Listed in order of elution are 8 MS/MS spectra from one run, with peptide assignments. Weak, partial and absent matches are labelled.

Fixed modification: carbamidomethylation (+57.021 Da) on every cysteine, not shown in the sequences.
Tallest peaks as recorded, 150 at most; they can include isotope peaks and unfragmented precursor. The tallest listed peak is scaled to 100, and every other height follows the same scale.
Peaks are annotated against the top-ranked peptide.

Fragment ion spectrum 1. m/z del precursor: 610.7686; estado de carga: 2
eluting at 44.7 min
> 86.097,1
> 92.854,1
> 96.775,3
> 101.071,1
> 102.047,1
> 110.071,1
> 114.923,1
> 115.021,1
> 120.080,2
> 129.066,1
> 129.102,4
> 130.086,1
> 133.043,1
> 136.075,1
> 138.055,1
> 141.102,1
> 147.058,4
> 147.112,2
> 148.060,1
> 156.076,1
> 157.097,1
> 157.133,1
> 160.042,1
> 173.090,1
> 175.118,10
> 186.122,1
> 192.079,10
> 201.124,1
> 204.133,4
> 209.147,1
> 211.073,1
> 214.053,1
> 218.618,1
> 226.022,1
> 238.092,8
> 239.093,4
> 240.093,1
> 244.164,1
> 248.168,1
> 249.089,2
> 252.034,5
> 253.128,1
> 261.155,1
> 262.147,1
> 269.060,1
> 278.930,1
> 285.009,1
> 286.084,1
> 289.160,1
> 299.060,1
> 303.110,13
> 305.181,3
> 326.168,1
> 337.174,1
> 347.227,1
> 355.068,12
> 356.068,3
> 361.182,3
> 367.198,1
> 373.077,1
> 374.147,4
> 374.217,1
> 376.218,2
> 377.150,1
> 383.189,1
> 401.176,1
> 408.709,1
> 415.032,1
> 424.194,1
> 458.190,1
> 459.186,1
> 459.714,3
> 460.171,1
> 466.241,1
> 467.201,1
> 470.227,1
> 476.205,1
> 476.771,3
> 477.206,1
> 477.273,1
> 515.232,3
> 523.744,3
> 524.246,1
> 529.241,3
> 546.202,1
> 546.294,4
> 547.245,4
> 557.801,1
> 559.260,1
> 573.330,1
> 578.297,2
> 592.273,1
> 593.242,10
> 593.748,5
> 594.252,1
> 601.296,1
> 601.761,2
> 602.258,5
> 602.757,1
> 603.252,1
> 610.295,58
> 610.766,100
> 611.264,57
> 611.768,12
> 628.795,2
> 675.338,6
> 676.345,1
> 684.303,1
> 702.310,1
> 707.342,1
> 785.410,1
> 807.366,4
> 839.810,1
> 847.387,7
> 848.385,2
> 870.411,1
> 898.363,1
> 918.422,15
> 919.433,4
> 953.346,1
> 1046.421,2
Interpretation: not identified

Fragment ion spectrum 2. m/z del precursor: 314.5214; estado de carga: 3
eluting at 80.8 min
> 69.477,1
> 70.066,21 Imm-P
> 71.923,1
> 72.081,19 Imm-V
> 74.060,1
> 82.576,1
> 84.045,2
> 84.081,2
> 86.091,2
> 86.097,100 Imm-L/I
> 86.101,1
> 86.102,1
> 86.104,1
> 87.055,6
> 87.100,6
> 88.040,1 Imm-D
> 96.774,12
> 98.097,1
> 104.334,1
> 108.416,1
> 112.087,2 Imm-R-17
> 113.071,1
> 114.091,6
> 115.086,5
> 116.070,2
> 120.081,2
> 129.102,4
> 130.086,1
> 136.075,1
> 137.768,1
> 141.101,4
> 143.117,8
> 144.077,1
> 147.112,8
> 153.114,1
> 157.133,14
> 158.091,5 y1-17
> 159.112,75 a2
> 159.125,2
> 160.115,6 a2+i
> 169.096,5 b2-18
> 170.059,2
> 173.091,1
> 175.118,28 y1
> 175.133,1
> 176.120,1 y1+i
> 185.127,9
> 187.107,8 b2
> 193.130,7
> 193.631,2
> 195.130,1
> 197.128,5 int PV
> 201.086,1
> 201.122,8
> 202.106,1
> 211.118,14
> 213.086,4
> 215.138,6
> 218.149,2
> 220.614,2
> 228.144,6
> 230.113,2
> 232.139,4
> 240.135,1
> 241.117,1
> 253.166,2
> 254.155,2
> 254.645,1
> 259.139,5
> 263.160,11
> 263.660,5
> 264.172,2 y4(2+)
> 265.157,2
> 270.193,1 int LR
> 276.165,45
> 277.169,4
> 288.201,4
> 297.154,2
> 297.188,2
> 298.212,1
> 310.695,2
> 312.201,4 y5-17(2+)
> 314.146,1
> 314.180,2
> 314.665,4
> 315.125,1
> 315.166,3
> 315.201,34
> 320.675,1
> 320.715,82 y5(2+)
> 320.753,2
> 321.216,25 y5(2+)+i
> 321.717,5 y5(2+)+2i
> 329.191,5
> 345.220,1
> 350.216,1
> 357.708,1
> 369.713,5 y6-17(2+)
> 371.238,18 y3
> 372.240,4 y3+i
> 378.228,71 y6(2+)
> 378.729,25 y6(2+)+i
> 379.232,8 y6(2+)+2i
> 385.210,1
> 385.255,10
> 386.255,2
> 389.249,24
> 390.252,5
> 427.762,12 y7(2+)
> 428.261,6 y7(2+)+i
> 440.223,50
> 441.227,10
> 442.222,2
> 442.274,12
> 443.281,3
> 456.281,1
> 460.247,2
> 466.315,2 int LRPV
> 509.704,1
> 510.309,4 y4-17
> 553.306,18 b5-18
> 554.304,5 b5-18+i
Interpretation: SVDLRPVR [high]

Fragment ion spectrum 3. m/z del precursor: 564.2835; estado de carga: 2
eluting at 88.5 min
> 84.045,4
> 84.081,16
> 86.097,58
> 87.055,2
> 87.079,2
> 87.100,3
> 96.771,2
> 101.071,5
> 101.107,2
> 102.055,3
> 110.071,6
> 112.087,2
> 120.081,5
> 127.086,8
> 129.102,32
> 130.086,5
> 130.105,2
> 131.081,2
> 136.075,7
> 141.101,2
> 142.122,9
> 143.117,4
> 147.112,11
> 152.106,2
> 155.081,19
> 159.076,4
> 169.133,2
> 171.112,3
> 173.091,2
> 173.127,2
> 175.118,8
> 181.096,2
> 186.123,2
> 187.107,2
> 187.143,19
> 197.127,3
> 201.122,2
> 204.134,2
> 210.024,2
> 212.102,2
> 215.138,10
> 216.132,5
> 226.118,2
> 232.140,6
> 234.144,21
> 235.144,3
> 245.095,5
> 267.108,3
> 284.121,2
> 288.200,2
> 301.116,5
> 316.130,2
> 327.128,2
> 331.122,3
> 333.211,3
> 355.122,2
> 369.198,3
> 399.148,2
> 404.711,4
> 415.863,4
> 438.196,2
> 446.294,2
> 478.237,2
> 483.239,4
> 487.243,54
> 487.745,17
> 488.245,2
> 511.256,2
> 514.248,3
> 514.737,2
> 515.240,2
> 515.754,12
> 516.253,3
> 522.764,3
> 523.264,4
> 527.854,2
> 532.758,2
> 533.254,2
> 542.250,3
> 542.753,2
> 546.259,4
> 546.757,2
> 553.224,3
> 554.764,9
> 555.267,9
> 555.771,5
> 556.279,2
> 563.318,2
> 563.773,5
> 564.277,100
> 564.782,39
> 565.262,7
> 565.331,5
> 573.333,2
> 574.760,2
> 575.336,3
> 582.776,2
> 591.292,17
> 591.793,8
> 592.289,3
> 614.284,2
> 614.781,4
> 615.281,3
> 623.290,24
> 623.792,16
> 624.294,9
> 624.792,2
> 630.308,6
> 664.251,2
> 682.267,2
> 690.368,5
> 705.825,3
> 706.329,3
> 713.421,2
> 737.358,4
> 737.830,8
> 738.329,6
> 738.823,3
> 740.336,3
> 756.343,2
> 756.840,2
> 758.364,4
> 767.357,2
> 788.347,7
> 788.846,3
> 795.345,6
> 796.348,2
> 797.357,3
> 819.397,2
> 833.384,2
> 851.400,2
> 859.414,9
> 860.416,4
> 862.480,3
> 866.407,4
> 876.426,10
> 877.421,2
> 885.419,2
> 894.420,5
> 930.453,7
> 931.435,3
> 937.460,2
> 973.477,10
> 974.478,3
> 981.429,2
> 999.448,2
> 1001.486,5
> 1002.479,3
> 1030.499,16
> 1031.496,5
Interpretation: unknown

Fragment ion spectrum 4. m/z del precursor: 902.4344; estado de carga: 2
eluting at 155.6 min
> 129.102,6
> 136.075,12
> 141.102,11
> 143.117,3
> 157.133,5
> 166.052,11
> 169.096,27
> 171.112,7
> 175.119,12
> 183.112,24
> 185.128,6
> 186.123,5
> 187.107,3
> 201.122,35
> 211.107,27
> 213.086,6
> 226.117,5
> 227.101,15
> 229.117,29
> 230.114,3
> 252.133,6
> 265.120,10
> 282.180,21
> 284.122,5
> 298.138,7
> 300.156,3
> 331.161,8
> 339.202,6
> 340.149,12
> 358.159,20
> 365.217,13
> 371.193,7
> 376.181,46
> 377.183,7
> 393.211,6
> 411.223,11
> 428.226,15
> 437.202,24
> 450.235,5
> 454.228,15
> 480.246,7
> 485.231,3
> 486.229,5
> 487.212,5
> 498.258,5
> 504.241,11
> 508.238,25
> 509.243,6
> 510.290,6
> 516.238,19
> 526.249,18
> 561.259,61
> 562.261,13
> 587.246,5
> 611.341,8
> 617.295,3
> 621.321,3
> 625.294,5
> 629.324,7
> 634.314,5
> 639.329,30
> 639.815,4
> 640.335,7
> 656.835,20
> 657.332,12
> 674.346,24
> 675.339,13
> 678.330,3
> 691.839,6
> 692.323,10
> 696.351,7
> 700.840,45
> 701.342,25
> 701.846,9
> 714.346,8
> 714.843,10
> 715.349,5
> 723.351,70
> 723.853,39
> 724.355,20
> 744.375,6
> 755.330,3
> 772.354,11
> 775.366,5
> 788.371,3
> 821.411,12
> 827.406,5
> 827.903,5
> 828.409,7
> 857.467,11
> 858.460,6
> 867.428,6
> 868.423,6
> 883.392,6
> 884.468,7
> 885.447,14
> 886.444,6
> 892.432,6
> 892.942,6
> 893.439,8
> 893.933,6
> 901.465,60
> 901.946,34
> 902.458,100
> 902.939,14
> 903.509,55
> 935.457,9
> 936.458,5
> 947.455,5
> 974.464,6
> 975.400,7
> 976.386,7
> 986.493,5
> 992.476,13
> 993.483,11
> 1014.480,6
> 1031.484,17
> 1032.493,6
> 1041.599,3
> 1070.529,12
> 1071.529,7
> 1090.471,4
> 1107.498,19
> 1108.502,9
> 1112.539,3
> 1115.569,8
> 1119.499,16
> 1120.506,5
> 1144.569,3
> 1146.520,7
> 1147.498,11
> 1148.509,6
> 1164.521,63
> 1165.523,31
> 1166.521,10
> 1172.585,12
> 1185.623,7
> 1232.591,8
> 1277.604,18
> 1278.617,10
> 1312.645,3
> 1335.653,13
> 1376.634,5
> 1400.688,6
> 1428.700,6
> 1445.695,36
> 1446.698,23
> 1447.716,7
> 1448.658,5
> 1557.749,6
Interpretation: unidentified

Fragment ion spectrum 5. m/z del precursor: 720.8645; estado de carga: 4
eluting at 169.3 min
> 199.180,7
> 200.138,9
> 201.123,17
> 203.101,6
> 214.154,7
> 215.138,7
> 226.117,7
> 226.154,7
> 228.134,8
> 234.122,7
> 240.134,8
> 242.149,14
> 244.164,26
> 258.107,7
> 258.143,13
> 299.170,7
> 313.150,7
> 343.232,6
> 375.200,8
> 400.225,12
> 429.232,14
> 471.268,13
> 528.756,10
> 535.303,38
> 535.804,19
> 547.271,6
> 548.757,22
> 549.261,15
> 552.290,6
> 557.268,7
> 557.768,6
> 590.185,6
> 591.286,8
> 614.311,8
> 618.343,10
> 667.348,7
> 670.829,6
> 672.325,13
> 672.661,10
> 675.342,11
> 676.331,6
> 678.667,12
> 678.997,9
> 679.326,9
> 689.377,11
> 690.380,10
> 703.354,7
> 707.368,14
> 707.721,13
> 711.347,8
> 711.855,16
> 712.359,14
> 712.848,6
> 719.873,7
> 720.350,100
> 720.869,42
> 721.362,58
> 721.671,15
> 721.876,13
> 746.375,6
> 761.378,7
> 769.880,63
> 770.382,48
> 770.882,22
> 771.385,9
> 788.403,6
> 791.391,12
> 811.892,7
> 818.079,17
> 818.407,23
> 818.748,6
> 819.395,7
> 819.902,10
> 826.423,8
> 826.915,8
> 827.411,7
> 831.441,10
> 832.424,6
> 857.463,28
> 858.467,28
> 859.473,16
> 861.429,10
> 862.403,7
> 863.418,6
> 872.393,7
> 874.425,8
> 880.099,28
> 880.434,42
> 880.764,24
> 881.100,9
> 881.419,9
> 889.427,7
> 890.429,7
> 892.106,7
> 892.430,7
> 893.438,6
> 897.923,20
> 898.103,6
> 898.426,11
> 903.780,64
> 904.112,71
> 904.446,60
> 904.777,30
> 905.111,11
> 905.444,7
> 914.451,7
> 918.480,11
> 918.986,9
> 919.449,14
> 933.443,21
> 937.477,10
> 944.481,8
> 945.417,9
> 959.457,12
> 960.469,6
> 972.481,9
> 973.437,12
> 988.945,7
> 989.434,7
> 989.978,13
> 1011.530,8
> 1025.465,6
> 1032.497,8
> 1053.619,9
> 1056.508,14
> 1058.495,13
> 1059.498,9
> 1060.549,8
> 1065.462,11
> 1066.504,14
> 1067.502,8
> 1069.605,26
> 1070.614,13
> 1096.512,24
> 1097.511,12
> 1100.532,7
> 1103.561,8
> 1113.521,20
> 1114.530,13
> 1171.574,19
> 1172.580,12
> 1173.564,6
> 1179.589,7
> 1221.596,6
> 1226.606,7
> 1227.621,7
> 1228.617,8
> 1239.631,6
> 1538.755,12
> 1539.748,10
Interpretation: no peptide assigned

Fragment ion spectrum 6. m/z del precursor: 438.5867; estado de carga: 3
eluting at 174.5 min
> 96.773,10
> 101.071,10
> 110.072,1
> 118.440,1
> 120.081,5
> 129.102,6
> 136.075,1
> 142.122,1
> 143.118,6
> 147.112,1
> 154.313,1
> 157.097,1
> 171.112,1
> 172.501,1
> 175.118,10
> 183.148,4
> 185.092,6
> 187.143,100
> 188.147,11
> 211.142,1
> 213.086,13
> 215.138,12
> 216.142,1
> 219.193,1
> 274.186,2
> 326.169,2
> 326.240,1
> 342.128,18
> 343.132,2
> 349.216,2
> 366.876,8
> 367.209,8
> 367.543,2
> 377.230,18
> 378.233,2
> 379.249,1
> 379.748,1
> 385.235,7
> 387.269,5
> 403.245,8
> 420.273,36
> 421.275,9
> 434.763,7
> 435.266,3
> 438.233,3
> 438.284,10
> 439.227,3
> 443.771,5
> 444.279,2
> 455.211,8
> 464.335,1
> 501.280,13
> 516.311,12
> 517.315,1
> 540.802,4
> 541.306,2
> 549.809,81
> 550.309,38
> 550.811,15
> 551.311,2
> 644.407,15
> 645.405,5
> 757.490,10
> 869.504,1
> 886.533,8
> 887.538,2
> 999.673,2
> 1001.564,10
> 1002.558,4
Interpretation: not identified

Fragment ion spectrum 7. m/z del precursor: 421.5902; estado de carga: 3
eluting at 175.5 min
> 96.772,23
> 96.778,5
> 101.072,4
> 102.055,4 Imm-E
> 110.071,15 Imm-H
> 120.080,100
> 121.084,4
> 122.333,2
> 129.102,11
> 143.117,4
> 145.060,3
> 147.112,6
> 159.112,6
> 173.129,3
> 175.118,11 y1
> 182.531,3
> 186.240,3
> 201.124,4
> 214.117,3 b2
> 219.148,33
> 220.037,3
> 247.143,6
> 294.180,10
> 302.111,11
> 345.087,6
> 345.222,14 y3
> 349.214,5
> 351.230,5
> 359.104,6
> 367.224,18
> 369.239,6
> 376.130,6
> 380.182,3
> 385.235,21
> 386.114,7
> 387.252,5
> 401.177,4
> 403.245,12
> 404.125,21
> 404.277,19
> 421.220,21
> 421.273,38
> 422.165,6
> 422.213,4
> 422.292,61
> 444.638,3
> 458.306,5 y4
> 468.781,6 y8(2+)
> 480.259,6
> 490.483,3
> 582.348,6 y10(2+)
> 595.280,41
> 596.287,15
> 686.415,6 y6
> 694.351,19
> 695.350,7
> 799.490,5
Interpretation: VNLHLEVLGIR [high]

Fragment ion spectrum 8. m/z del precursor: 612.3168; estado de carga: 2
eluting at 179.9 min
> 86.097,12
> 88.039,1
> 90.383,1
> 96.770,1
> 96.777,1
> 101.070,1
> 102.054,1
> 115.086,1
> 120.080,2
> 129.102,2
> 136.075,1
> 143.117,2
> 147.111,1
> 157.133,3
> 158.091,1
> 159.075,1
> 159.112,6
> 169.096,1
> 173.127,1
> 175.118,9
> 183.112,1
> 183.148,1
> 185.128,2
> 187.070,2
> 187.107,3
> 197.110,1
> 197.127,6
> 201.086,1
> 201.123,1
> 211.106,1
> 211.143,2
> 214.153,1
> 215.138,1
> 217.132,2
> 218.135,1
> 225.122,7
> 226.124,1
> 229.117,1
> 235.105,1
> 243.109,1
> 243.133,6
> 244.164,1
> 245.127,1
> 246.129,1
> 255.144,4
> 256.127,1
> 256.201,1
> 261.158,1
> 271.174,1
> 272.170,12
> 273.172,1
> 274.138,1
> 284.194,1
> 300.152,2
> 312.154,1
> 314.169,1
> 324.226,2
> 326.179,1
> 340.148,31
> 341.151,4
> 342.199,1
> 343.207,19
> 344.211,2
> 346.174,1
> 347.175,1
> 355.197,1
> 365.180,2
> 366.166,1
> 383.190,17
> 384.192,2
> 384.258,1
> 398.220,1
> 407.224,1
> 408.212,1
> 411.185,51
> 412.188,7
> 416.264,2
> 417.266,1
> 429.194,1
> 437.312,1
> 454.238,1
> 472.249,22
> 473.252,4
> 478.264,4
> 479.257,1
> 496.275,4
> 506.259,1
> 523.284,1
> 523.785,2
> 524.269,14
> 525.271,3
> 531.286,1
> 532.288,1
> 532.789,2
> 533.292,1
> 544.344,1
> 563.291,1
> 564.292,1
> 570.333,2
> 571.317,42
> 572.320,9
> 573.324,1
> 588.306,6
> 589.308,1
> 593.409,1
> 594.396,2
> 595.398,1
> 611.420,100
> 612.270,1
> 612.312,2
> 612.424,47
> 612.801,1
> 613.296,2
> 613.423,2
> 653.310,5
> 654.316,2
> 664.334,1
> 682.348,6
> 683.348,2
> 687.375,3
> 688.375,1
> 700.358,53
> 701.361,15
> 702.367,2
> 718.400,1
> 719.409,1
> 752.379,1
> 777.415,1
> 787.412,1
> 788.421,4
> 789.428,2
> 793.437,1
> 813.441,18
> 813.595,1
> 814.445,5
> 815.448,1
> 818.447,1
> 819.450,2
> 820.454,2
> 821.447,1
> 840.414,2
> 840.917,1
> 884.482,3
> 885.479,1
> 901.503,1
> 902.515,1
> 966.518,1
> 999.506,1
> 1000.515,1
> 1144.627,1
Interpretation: no confident match

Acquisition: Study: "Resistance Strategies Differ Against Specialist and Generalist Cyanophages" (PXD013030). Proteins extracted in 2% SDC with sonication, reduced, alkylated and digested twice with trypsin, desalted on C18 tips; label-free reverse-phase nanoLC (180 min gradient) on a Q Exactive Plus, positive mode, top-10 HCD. Sample details: organism: Synechococcus; treatment: cyanophage infection. Proteolysis: trypsin. Frag. method: HCD.